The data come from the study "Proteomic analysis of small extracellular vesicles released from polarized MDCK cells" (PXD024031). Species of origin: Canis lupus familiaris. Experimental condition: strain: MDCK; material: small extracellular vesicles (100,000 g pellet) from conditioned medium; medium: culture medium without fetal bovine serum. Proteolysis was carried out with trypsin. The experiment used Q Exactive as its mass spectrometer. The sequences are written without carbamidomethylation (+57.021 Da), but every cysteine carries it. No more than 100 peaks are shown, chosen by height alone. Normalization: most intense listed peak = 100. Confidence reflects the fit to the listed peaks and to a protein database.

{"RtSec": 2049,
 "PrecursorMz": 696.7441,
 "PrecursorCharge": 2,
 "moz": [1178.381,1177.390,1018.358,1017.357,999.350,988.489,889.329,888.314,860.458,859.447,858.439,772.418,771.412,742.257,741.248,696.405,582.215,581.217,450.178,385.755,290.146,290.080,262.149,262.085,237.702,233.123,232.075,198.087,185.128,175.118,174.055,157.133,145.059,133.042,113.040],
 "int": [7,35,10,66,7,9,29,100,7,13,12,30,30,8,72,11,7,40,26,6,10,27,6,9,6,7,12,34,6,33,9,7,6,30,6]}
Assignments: 133.042 imm C(cam), 145.059 b2, 175.118 y1, 198.087 b3-H2O, 232.075 AC internal, 262.085 CE-CO internal, 290.080 CE internal, 290.146 y2, 450.178 y3, 581.217 y4, 582.215 y4+i, 741.248 y5, 742.257 y5+i, 888.314 y6, 999.350 y7-H2O, 1017.357 y7, 1018.358 y7+i, 1177.390 y8
Rank 1: GSACEFCMCDR
Probability: 0.99
Modified residues: only the fixed ones
Formula: C52H81N17O20S4
Calculated monoisotopic mass: 1391.4727 Da
Precursor mass error: +0.7 ppm
Bonds covered: 9 of 10
Observed mass: 1391.474 Da
Order taken from the database: G1-S2